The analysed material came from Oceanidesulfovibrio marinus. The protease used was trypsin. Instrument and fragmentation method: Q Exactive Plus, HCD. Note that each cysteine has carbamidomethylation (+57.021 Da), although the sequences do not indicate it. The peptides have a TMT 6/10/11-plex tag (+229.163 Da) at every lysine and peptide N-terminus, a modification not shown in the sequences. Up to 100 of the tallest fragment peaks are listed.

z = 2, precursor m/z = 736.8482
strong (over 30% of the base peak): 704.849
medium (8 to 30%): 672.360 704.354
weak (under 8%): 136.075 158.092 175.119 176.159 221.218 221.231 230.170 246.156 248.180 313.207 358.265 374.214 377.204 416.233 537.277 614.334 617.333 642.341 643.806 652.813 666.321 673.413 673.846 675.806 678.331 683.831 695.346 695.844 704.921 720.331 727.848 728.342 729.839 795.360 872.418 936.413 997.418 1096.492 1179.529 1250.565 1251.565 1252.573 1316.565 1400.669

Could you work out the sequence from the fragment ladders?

For precursor m/z 736.8482 and charge 2+: neutral mass 1471.682 Da.

y series, read from the C-terminus, beginning at water plus a proton (19.018):
y1 175.119: +156.101 = R
y2 246.156: +71.037 = A
y3 374.214: +128.058 = Q
y4 537.277: +163.063 = Y
y5 666.321: +129.044 = E
y6 795.360: +129.039 = E
y8 997.418: +202.058 = a gap that fits A + M, or D + S (order open)
y9 1096.492: +99.074 = V
MH+ minus the last y ion: 376.20 = M(+15.99) with the terminal +229.16

b series (read from the N-terminus; start 1.007, a proton):
b1 377.204: +376.197 = M(+15.99) with the terminal +229.16
b? 678.331: +301.127 = an unread stretch
b? 936.413: +258.082 = possibly E + E

These singly charged ions give only part of the sequence: M[Oxidation]V{202.058}EEYQAR.

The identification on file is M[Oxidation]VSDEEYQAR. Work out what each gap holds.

202.058 = SD (calculated 202.059)
Calculated mass 1471.682 Da; observed 1471.682 Da.

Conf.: 99%
Fragment matches:
mz,ion
175.119,y1 +R
246.156,y2 +A
374.214,y3 +Q
537.277,y4 +Y
666.321,y5 +E
795.360,y6 +E
997.418,y8 +SD
1096.492,y9 +V
377.204,b1 +M[Oxidation]
678.331,b4 +VSD
936.413,b6 +EE
158.092,y1-17
614.334,b4-64
872.418,b6-64
704.849,p-64^2+
727.848,p-18^2+
728.342,p-17^2+
136.075,Imm-Y
230.170,cleaved tag